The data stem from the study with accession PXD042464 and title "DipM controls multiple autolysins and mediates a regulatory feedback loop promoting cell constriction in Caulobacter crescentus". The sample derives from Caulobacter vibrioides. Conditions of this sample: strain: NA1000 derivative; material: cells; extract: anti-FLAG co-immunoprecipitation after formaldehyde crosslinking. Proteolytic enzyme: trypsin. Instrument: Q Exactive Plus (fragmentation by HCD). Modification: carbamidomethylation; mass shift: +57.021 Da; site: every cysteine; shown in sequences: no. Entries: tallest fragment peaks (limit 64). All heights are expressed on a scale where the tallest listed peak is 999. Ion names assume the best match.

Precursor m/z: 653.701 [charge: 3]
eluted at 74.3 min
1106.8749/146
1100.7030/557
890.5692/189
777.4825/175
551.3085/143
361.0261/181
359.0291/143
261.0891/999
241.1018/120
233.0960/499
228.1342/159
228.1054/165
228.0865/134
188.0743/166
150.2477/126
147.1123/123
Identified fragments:
147.1123  y1 +K
777.4825  y6
890.5692  y7 +I
1100.7030  y9 +PL
261.0891  b2 +ME
233.0960  a2
228.1342  int VQ
Plausible peptides:
1. MEVQLEEPLILLFEKK | 90%
PTMs: none | Molecular formula: C91H151N19O26S | Share of listed intensity explained: 67% | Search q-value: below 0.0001 | Neutral mass: 1958.081 Da | Residues the ladder does not order: M1-E2, V3-E7, P8-L9, L11-K15